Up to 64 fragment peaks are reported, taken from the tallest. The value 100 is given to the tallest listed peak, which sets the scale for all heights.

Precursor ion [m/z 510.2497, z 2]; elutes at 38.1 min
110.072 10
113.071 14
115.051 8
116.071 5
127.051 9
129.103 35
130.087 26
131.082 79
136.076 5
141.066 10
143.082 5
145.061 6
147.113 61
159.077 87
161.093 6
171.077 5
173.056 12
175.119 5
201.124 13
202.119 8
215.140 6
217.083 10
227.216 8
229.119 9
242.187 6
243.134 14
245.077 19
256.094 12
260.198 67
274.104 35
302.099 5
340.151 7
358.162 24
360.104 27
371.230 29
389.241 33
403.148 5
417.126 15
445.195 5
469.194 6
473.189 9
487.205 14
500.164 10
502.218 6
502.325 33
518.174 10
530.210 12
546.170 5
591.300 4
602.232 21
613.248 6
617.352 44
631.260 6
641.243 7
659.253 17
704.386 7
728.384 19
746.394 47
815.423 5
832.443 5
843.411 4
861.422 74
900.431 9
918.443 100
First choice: TGDEDIEIK
Est. probability: 99%
Not ruled out: none
Modified residues: none | Molecular formula: C42H70N10O19 | Share of listed intensity explained: 85% | Bond coverage: 8 of 8 | Protein: Inactive all-trans-retinol 13,14-reductase (retsatl, B0S6C5) | Taxon: Danio rerio | Precursor neutral mass: 1018.485 Da | Stretches of unproven order: none
Explained peaks: y1 at 147.11, y2 at 260.20, y3 at 389.24, y4 at 502.33, y5 at 617.35, y6 at 746.39, y7 at 861.42, y8 at 918.44, b2 at 159.08, b3 at 274.10, b4 at 403.15, b5 at 518.17, b6 at 631.26, y1-18 at 129.10, y1-17 at 130.09, y2-18 at 242.19, y3-18 at 371.23, y6-18 at 728.38, y7-18 at 843.41, y8-18 at 900.43, b2-18 at 141.07, b3-18 at 256.09, b5-18 at 500.16, b6-18 at 613.25, a2 at 131.08, internal GD-28 at 145.06, internal GD at 173.06, internal DI-28 at 201.12, internal IE-28 at 215.14, internal DE-28 at 217.08, internal DI at 229.12, internal IE at 243.13, internal DE at 245.08, internal GDE at 302.10, internal EDI-18 at 340.15, internal EDI at 358.16, internal DED at 360.10, internal GDED at 417.13, internal DEDI at 473.19, internal EDIE at 487.21

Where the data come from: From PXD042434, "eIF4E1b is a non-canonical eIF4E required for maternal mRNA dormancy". This one is from Danio rerio. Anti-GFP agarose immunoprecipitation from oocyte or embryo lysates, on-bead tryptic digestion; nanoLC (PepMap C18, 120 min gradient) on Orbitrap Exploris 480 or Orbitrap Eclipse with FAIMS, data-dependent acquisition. Protein cleavage by trypsin. Tandem mass spectra were obtained by HCD.